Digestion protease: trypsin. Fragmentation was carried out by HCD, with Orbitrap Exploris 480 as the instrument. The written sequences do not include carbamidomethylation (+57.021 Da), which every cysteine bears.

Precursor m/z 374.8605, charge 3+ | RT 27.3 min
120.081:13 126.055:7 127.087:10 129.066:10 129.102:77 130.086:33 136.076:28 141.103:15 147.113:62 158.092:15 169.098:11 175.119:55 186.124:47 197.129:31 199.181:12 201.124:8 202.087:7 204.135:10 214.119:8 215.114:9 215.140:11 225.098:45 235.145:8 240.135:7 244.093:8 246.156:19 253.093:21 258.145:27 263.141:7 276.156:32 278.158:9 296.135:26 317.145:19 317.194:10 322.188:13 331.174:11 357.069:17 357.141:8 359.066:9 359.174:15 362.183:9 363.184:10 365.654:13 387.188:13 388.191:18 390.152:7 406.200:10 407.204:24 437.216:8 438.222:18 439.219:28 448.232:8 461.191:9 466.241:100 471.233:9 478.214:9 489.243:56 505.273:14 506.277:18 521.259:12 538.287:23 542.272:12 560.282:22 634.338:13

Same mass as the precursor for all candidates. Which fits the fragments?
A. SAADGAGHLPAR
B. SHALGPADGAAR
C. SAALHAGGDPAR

Answer B: SHALGPADGAAR. For the b and y ions, the match counts are 3 for A, 9 for B and 4 for C.

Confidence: high, 99%
Peak assignments: {"y1-NH3": 158.092, "y1": 175.119, "b2": 225.098, "internal ADG": 244.093, "y2": 246.156, "b3": 296.135, "y3": 317.194, "internal HAL": 322.188, "b5-H2O": 448.232, "b5": 466.241, "y5-H2O": 471.233, "y5": 489.243, "y6-H2O": 542.272, "y6": 560.282, "b7": 634.338}